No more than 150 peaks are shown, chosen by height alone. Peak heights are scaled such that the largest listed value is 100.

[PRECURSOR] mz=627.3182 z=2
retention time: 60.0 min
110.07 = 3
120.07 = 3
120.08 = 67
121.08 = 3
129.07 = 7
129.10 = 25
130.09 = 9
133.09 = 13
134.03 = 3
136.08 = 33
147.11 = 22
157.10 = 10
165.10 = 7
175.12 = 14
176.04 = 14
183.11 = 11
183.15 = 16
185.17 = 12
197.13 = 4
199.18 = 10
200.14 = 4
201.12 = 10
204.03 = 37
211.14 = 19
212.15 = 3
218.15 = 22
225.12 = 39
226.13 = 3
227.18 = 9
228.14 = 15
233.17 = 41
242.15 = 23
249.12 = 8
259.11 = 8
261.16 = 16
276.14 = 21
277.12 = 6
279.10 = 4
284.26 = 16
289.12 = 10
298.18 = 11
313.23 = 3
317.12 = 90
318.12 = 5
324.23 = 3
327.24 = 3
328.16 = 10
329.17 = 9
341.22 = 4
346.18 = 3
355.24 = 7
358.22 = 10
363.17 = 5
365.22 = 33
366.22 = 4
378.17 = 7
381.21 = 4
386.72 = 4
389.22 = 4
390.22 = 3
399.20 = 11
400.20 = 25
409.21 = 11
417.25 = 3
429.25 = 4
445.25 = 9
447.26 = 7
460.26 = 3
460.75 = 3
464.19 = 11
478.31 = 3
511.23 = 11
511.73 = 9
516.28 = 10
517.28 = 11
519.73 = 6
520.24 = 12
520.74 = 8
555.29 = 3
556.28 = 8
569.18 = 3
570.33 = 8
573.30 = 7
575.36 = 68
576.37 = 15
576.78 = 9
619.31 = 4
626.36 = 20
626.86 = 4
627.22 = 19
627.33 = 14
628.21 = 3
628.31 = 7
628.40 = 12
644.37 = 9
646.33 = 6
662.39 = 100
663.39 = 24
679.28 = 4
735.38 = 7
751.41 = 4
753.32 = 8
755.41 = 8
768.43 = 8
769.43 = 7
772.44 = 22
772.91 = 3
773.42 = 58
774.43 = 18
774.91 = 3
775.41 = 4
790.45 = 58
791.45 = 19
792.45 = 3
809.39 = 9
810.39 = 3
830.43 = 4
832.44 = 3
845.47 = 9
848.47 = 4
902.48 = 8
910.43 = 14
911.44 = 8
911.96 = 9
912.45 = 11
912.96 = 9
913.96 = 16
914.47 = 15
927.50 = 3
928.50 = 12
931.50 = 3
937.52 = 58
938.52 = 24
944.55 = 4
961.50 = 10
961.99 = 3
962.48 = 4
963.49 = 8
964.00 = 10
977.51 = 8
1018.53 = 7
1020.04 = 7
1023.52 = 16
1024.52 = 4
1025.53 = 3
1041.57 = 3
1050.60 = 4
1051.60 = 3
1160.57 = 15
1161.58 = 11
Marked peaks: 120.08 (imm(F)); 121.08 (imm(F) 13C); 129.10 (y1-H2O); 130.09 (y1-NH3); 147.11 (y1); 200.14 (y2-H2O); 201.12 (y2-NH3); 218.15 (y2); 298.18 (int(SPL)); 358.22 (int(PLF)); 363.17 (int(FQS)); 365.22 (y3); 366.22 (y3 13C); 386.72 (y7-H2O++); 389.22 (int(LFQ)); 429.25 (int(PLFA)); 445.25 (int(SPLF)); 460.26 (y8-H2O++); 460.75 (y8-NH3++); 478.31 (y4); 575.36 (y5); 576.37 (y5 13C); 627.33 (prec++); 662.39 (y6); 663.39 (y6 13C); 772.44 (y7-H2O); 773.42 (y7-NH3); 774.43 (y7-NH3 13C); 790.45 (y7); 791.45 (y7 13C); 937.52 (y8); 938.52 (y8 13C); 1050.60 (y9)
Suggested sequence: (+43.01)-C(+57.02)LFQSPLFAK (high, 90%)
PTMs: carbamylation on the N-terminus and carbamidomethylation on C1 | Formula: C58H88N14O15S | Species: Homo sapiens

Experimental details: The biological material was derived from Homo sapiens. Enzyme used for proteolysis: trypsin. Note that fragmentation was by HCD.